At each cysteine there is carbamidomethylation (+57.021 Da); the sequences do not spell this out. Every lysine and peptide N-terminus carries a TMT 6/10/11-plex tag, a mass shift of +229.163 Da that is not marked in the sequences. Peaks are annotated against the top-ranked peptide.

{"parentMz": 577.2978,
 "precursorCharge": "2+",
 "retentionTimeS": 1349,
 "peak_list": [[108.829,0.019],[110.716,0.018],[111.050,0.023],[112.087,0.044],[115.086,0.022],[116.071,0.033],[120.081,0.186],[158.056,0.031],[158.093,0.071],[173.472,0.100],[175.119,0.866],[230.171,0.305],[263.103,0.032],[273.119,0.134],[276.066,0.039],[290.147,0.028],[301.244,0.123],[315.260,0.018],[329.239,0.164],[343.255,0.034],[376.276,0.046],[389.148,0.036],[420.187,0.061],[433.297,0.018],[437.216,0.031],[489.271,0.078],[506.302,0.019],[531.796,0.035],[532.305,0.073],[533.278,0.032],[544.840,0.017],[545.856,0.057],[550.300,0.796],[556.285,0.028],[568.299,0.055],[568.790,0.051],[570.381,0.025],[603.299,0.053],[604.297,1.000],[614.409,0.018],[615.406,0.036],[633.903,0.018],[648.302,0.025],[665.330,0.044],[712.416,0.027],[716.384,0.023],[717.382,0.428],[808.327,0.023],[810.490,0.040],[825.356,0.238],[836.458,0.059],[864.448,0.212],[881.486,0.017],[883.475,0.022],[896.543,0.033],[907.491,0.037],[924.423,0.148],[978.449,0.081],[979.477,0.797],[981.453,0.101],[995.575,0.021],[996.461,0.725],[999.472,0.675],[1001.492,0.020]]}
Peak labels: 112.087 -> immonium R-NH3, 120.081 -> immonium F, 158.093 -> y1-NH3, 175.119 -> y1, 230.171 -> whole tag, 263.103 -> internal FD, 273.119 -> y2-NH3, 276.066 -> internal CD, 290.147 -> y2, 301.244 -> a1, 329.239 -> b1, 389.148 -> internal CDL, 420.187 -> y3-NH3, 437.216 -> y3, 489.271 -> b2, 533.278 -> y4-NH3, 550.300 -> y4, 568.299 -> precursor-H2O++, 568.790 -> precursor-NH3++, 604.297 -> b3, 648.302 -> y5-NH3, 665.330 -> y5, 717.382 -> b4, 808.327 -> y6-NH3, 825.356 -> y6, 836.458 -> a5, 864.448 -> b5, 979.477 -> b6
Leading candidate: VCDLFDR (99%)
Calculated mass: 1152.5800 Da; Precursor mass error: +0.9 ppm; Share of listed intensity explained: 69%; Backbone bonds with an ion: 6 of 6; Source protein: Adenylosuccinate synthetase, chloroplastic (PURA, A8IW34); Protein positions: 183-189; Taxon: Chlamydomonas reinhardtii; Observed mass: 1152.581 Da; Order taken from the database: none

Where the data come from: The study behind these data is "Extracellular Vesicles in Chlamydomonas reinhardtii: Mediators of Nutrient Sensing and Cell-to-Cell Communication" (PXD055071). The biological source of the sample is Chlamydomonas reinhardtii. Recorded for this sample: material: extracellular vesicles from culture medium. The digesting enzyme was trypsin. Spectra were recorded on Orbitrap Fusion using HCD fragmentation.